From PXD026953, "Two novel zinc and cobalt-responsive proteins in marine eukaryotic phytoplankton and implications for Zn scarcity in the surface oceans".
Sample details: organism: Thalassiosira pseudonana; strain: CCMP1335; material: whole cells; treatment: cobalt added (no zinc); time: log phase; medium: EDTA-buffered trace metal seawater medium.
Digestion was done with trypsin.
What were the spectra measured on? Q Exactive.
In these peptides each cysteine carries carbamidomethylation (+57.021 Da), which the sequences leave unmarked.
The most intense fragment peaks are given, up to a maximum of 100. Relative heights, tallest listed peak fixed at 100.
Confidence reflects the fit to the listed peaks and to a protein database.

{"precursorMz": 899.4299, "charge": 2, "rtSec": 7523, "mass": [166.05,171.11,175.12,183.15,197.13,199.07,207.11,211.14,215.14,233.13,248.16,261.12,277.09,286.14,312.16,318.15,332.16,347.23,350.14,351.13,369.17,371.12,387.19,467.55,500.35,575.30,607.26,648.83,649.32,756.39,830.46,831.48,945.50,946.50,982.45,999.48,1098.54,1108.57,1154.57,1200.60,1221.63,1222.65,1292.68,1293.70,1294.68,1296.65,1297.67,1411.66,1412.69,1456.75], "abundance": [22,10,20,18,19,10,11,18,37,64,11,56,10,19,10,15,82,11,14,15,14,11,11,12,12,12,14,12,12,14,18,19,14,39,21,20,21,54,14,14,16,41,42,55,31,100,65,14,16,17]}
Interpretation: GDLTDPTVQDFFDVTK - confident
PTMs: none; Formula: C80H120N18O29; Residues whose order the peaks leave open: G1-L3, P6-T7, Q9-D10, F11-D13, T15-K16
Peak identities: 248.16 is y(2) +TK, 347.23 is y(3) +V, 756.39 is y(6) +FFD, 999.48 is y(8) +QD, 1098.54 is y(9) +V, 1296.65 is y(11) +PT, 648.83 is y(11)^2, 1411.66 is y(12) +D, 286.14 is b(3) +GDL, 387.19 is b(4) +T, 982.45 is y(8)-17, 369.17 is b(4)-18